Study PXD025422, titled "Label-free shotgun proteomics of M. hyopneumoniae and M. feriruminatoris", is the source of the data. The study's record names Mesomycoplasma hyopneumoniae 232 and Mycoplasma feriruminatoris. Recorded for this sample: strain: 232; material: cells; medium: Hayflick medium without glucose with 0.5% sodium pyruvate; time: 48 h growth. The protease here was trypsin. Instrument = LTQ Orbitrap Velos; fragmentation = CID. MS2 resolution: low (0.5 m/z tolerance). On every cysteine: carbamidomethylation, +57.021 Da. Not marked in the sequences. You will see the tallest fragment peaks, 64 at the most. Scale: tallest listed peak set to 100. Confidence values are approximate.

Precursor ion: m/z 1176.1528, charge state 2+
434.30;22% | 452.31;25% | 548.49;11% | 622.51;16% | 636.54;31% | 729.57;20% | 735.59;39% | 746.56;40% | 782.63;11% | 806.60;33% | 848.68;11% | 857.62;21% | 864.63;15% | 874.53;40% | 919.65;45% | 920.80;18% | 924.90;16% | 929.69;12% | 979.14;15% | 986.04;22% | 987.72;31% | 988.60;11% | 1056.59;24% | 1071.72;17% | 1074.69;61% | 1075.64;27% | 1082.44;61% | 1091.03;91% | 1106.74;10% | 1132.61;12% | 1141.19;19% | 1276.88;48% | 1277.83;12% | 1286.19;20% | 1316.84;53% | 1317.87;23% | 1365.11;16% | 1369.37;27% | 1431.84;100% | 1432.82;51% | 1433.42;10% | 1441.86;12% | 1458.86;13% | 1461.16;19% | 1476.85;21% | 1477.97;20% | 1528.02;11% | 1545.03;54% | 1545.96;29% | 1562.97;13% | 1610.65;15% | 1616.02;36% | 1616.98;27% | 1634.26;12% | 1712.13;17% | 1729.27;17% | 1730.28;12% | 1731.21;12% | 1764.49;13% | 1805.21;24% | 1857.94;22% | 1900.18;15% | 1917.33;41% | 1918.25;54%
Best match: AVPLLQIALDNQSIQQAIESAK selected as M+1 (very likely, 90%)
Chemical formula: C103H176N28O34 | Bonds covered: 11 of 21
Labelled peaks:
434.30,y4
622.51,b6
729.57,y7-NH3
735.59,b7
746.56,y7
806.60,b8
857.62,y8-NH3
874.53,y8
919.65,b9
920.80,b9 isotope
987.72,y9
988.60,y9 isotope
1074.69,y10
1075.64,y10 isotope
1091.03,y20^2+
1276.88,b12
1277.83,b12 isotope
1316.84,y12
1317.87,y12 isotope
1431.84,y13
1432.82,y13 isotope
1476.85,b14
1477.97,b14 isotope
1545.03,y14
1545.96,y14 isotope
1616.02,y15
1616.98,y15 isotope
1900.18,b18-NH3
1917.33,b18
1918.25,b18 isotope